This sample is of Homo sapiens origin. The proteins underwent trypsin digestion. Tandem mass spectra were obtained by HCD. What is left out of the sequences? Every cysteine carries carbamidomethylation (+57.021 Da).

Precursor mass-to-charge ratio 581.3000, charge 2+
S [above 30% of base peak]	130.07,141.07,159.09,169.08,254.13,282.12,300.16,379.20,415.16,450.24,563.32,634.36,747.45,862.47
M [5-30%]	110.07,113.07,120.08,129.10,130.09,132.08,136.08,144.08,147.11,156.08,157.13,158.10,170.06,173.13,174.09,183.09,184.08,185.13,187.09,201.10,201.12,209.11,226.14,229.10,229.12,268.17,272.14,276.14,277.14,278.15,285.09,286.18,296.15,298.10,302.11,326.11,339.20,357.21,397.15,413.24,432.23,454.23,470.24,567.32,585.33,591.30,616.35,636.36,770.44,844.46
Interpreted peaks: y1-H2O at 129.10 | y1-NH3 at 130.09 | y1 at 147.11 | internal IA-CO at 157.13 | immonium W at 159.09 | internal IA at 185.13 | internal DI-CO at 201.12 | internal DI at 229.12 | internal IAT-H2O at 268.17 | a2 at 272.14 | y2 at 278.15 | b2-H2O at 282.12 | internal IAT at 286.18 | internal WD at 302.11 | internal AIAT at 357.21 | y3 at 379.20 | b3-H2O at 397.15 | internal DIAI at 413.24 | b3 at 415.16 | y4-H2O at 432.23 | y4 at 450.24 | y5 at 563.32 | y6-H2O at 616.35 | y6 at 634.36 | y7 at 747.45 | y8-H2O at 844.46 | y8 at 862.47
Top hit: [+42.0106]-AWDIAIATMK
Conf.: very likely, 90%
Other candidates: none found
Protein match: Peptidyl-prolyl cis-trans isomerase FKBP4 (FKBP4, Q02790)
Residues: 89-98
Taxon: Homo sapiens
Precursor neutral mass: 1160.585 Da